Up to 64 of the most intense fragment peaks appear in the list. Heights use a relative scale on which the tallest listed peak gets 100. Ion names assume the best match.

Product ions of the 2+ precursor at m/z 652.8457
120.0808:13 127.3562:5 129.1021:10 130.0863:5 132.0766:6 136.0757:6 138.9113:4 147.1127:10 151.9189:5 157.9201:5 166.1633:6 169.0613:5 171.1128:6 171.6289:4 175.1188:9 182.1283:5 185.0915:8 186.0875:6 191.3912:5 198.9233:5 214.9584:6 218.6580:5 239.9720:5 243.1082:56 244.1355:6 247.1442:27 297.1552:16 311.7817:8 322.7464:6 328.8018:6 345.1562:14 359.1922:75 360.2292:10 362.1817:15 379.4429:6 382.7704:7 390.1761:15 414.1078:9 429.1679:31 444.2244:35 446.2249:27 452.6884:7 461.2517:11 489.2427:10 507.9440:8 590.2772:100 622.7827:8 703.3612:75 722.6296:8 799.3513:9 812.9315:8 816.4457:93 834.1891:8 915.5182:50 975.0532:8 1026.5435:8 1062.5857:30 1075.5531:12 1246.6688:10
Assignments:
147.1127: y1
359.1922: y3
446.2249: y4
590.2772: y6
703.3612: y7
816.4457: y8
915.5182: y9
1062.5857: y10
243.1082: b3
390.1761: b4
489.2427: b5
129.1021: y1-H2O
130.0863: y1-NH3
362.1817: a4
461.2517: a5
171.1128: internal LG
185.0915: internal SP
186.0875: internal GQ
247.1442: internal FV
360.2292: internal FVL
120.0808: Imm-F
Putative IDs: {"GGQFVLLGSSPDK": "99%"}
Modifications: none
Calculated mass: 1303.6772 Da
Precursor mass error: -0.3 ppm
Protein: Glycogen synthase (glgA, A0A2K8U7K7)
Residues: 549-561
Organism: Candidatus Thiodictyon

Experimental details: This one is from Candidatus Thiodictyon syntrophicum str. Cad16. Experimental condition: strain: Cad16T; genome: GCA_002813775.1; material: cells from in situ dialysis bag culture; medium: autotrophic Pfennig's medium II; setting: Lake Cadagno chemocline, in situ. Digestion: trypsin. Fragment spectra were generated by HCD and measured on Q Exactive.